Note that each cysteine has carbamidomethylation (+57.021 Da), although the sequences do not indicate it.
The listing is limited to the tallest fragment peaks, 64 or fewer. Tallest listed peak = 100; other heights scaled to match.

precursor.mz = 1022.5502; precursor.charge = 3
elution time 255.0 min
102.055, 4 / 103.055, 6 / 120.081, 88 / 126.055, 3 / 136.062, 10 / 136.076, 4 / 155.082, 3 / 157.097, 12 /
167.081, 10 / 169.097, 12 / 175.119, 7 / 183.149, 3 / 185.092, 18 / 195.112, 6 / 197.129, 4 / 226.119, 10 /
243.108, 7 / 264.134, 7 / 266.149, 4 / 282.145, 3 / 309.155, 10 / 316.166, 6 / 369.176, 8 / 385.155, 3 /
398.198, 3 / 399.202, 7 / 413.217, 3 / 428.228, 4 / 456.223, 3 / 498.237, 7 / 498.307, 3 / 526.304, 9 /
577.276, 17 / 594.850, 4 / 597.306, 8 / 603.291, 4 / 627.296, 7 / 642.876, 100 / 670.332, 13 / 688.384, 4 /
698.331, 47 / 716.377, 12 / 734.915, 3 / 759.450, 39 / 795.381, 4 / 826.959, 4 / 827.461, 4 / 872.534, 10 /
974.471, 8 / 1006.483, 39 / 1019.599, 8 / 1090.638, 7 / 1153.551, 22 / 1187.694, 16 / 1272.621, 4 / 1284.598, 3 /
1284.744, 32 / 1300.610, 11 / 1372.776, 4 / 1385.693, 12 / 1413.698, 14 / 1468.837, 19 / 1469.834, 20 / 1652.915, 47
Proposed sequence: PPGFPMAPPNFFLPSPSPPAFLPFAGVLR [secure]
Formula: C152H217N33O33S
Calculated monoisotopic mass: 3064.6037 Da
Precursor error: +8.2 ppm
Backbone bonds with an ion: 17 of 28
Taxon: Homo sapiens
Precursor neutral mass: 3064.629 Da
Order not shown by the fragments: G3-F4, P5-M6, P9-N10, P14-S15, P16-S17, P23-L28
What each peak is:
175.12	y1+
759.45	y7+
872.53	y8+
1019.60	y9+
1090.64	y10+
1187.69	y11+
1284.74	y12+
642.88	y12++
1468.84	y14+
734.92	y14++
1652.92	y16+
826.96	y16++
195.11	b2+
399.20	b4+
627.30	b6+
698.33	b7+
795.38	b8+
1006.48	b10+
1153.55	b11+
1300.61	b12+
1413.70	b13+
498.31	y5-NH3+
670.33	a7+
1272.62	a12+
155.08	PG internal
157.10	GV internal
167.08	PS-H2O internal
169.10	AP internal
185.09	PS internal
264.13	PSP-H2O internal
266.15	APP internal
282.15	PSP internal
309.16	PPN internal
316.17	PAF internal
369.18	PSPS internal
413.22	PPAF internal
456.22	PPNF internal
526.30	PPAFL internal
597.31	PSPPAF internal
603.29	PPNFF internal
716.38	PPNFFL internal
120.08	F immonium
827.46	y16++ isotope
1469.83	y14+ isotope

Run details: Sample source (organism): Homo sapiens. The study asks how miR-625-3p causes oxaliplatin resistance in colorectal cancer cells. HCT116 cells with doxycycline-inducible miR-625-3p or control shRNA were treated or not with 16 µM oxaliplatin. They were compared by triple-SILAC proteome and phosphoproteome profiling in two parallel experiments of three labelled conditions, each done in triplicate. These are HCD spectra.